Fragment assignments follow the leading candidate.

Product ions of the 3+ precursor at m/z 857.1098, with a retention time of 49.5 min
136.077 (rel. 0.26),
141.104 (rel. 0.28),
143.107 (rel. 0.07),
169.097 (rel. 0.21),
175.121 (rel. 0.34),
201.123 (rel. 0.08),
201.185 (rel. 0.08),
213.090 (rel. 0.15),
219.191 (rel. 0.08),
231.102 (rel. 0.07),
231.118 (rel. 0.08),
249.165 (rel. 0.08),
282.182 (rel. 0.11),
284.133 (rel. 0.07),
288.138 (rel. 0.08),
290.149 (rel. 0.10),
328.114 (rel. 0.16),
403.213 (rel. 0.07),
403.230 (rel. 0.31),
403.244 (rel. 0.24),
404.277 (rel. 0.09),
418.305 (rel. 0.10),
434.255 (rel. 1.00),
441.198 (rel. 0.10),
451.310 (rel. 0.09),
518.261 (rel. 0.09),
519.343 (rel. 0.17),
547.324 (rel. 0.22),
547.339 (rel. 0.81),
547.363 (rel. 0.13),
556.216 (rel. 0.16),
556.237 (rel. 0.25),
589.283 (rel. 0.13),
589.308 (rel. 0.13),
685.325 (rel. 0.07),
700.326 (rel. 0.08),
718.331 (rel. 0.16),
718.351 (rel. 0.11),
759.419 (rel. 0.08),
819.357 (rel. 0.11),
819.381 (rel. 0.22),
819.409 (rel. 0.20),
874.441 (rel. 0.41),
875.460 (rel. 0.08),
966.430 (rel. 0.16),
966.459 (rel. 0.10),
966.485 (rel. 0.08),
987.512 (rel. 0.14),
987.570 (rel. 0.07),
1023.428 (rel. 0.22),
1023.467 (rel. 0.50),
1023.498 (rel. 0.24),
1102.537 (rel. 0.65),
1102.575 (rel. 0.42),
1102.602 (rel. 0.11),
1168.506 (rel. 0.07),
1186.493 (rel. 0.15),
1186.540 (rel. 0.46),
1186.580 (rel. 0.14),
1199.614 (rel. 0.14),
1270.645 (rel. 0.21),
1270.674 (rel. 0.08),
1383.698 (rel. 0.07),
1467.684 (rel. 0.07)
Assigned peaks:
434.255: b1
547.339: b2
1023.467: y9
1186.540: y10
1102.575: b7
874.441: b5
175.121: y1
403.230: y3
141.104: internal-PA-CO
136.077: immonium Y
819.381: y7
169.097: internal-PA
1270.645: b9
519.343: a2
328.114: internal-PDD
718.331: y6
987.512: b6
1199.614: b8
589.283: y5
282.182: internal-PAL
441.198: internal-IPDD
290.149: y2
966.459: y8
518.261: y4
700.326: y6-H2O
759.419: b4
1168.506: y10-H2O
1467.684: y13
Best candidate: [iTRAQ8plex]-EIPDDLDPALYGFTEADLDR (confidence 0.99)
Molecular formula: C107[13C]7H173N26[15N]O40; Share of listed intensity explained: 60%; Cleavages seen: 18 of 19; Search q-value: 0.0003; Protein match: 2-oxoglutarate dehydrogenase, mitochondrial (Ahy_A04g017206, A0A445DAD3); Position in protein: 156-175; Taxon: Arachis hypogaea; Measured neutral mass: 2568.308 Da

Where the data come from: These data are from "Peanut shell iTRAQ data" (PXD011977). The analysed material came from Arachis hypogaea. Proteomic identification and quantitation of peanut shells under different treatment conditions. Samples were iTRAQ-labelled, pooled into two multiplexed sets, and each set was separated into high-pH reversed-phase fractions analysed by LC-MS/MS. Conditions of this sample: run type: fraction series; material: shell; extract: high-pH reversed-phase peptide fraction; itraq channels: mixed treatment conditions. Digested with trypsin. Instrument for these spectra: TripleTOF 5600.